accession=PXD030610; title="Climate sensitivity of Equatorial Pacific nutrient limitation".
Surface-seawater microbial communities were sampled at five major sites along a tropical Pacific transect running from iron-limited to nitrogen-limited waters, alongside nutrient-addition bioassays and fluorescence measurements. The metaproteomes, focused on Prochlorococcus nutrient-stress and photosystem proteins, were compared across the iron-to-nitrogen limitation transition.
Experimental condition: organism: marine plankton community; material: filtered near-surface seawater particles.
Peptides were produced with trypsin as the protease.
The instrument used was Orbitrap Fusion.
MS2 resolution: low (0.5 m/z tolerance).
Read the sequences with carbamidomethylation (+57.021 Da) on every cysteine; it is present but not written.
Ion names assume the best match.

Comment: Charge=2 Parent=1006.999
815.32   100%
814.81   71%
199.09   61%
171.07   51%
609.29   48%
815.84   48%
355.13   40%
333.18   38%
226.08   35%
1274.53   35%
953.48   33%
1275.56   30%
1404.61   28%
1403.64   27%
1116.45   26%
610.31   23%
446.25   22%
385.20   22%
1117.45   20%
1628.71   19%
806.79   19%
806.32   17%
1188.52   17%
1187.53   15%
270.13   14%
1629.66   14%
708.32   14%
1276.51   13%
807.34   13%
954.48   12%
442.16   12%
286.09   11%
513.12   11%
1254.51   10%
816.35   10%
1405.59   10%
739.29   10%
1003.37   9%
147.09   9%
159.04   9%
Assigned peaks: y(1) +K (147.09), y(2) +W (333.18), y(3) +L (446.25), y(4) +Y (609.29), y(5) +V (708.32), y(7) +NM (953.48), y(8) +Y (1116.45), y(9) +A (1187.53), y(10) +S (1274.53), y(11) +E (1403.64), y(13) +PQ (1628.71), y(13)++ (815.32), b(2) +VV (199.09), b(3) +A (270.13), b(4) +D (385.20), b(6) +PQ (610.31), b(7) +E (739.29), b(13) (1404.61), a(2) (171.07), Imm-W (159.04), y(7) isotope (954.48), y(8) isotope (1117.45), y(10) isotope (1275.56), b(13) isotope (1405.59), y(13) isotope (1629.66)
Match: VVADPQESAYNMVYLWK, probability 0.99
Mods: none | Chemical formula: C93H137N21O27S | Monoisotopic mass: 2011.9713 Da | Intensity explained: 67% | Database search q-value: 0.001 | Observed mass: 2011.983 Da | Order not shown by the fragments: P5-Q6, N11-M12